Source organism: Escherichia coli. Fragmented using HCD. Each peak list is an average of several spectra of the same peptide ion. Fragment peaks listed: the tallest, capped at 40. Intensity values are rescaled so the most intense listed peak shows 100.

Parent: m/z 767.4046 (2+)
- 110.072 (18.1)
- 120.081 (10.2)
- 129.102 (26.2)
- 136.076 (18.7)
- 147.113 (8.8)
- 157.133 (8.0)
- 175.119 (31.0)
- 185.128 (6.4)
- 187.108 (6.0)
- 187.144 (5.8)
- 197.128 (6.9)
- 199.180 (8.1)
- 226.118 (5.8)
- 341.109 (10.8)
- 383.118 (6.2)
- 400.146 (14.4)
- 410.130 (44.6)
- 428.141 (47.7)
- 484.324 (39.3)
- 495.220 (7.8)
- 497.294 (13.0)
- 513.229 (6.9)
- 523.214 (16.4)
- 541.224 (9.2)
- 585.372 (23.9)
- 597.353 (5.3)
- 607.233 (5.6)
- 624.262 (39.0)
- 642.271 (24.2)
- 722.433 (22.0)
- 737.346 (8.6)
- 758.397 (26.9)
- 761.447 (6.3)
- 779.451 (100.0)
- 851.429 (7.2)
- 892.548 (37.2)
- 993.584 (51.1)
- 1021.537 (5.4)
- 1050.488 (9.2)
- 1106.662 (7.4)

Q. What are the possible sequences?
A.
#1 E[-18.0106]DNSLTIGHTPLVR (very high, 99%)

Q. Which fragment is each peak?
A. 110.072 imm(H); 175.119 y1; 341.109 b3; 400.146 a4; 410.130 b4-H2O; 428.141 b4; 484.324 y4; 497.294 y9++; 513.229 a5; 523.214 b5-H2O; 541.224 b5; 585.372 y5; 597.353 y11++; 624.262 b6-H2O; 642.271 b6; 722.433 y6; 737.346 b7-H2O; 758.397 p-H2O++; 761.447 y7-H2O; 779.451 y7; 993.584 y9; 1050.488 b10; 1106.662 y10